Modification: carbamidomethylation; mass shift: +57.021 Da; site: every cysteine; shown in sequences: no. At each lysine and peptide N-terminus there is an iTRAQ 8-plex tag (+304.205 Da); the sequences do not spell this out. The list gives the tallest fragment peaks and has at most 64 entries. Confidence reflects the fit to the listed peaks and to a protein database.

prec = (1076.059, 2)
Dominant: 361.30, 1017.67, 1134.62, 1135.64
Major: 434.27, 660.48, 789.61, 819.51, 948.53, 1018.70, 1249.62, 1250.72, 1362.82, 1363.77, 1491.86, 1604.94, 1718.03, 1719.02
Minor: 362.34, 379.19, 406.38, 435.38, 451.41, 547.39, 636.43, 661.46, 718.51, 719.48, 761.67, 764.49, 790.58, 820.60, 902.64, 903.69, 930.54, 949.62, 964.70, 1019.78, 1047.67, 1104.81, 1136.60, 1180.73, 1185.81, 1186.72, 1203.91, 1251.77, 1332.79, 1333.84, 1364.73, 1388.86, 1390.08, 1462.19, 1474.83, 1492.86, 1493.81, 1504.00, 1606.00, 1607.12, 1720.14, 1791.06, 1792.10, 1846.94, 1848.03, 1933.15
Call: ELLELDSVETGGQDSVR
How sure: 0.99
Other contenders: none found
Theoretical neutral mass: 2150.1010 Da; Explained intensity: 81%; Bonds covered: 11 of 16; Protein match: BAG cochaperone 4 (Bag4, A0ABZ3NN99); Residues whose order the peaks leave open: G11-D14, S15-R17
Peak labels: y3 (361.30) | y7 (718.51) | y8 (819.51) | y9 (948.53) | y10 (1047.67) | y11 (1134.62) | y12 (1249.62) | y13 (1362.82) | y14 (1491.86) | y15 (1604.94) | y16 (1718.03) | b1 (434.27) | b2 (547.39) | b3 (660.48) | b4 (789.61) | b5 (902.64) | b6 (1017.67) | b7 (1104.81) | b8 (1203.91) | b9 (1332.79) | b14 (1791.06) | y9-18 (930.54) | y14-17 (1474.83) | b8-18 (1185.81) | a1 (406.38) | y3 isotope (362.34) | b1 isotope (435.38) | b4 isotope (790.58) | y8 isotope (820.60) | b5 isotope (903.69) | y9 isotope (949.62) | b6 isotope (1018.70) | y11 isotope (1135.64) | b8-18 isotope (1186.72) | y12 isotope (1250.72) | b9 isotope (1333.84) | y13 isotope (1363.77) | y14 isotope (1492.86) | y15 isotope (1606.00) | y16 isotope (1719.02) | b14 isotope (1792.10)

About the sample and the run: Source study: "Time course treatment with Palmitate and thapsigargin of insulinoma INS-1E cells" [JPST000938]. Sample source (organism): Rattus rattus. Sample details: material: INS-1E insulinoma cells; strain: INS-1E. Proteins were digested with trypsin. The instrument in this experiment was LTQ Orbitrap Velos; ions were fragmented by CID. Fragment m/z values are accurate only to about 0.5.